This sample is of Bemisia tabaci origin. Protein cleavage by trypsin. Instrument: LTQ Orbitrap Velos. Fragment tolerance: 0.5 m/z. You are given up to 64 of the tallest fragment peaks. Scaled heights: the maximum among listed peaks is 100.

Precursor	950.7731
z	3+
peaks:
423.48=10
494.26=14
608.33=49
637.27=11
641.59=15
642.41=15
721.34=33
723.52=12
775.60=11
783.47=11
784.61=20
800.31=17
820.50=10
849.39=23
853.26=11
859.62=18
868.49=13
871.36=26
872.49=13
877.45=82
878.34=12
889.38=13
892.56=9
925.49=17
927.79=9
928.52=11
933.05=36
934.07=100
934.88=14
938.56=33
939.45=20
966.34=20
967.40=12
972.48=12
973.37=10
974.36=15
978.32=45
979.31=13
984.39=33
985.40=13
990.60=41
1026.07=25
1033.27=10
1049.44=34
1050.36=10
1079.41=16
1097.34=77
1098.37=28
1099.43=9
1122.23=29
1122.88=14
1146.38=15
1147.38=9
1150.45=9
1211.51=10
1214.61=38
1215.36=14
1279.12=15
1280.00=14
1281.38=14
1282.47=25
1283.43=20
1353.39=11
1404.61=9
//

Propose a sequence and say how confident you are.
  ASSEDFYALLNADESSTAEQINAEFK [99%]

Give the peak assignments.
494.26 → y4
608.33 → y5
721.34 → y6
849.39 → y7
978.32 → y8
1049.44 → y9
1150.45 → y10
820.50 → y15++
877.45 → y16++
934.07 → y17++
990.60 → y18++
1026.07 → y19++
637.27 → b6
800.31 → b7
871.36 → b8
984.39 → b9
1097.34 → b10
1211.51 → b11
1282.47 → b12
1122.23 → b21++
1214.61 → b23++
1279.12 → b24++
853.26 → b8-H2O
966.34 → b9-H2O
1079.41 → b10-H2O
892.56 → b17-H2O++
872.49 → b8 isotope
967.40 → b9-H2O isotope
979.31 → y8 isotope
985.40 → b9 isotope
1050.36 → y9 isotope
1098.37 → b10 isotope
1283.43 → b12 isotope

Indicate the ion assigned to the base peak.
Ion y17++ is the peak at m/z 934.07: the last 17 residues (LNADESSTAEQINAEFK), charge 2+.

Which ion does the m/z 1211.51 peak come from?
The peak at m/z 1211.51 belongs to b11, i.e. the first 11 residues (ASSEDFYALLN), charge 1+.

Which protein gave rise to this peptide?
J domain-containing protein (BEMITA_LOCUS726, A0A9P0A0N6), residues 13 to 38.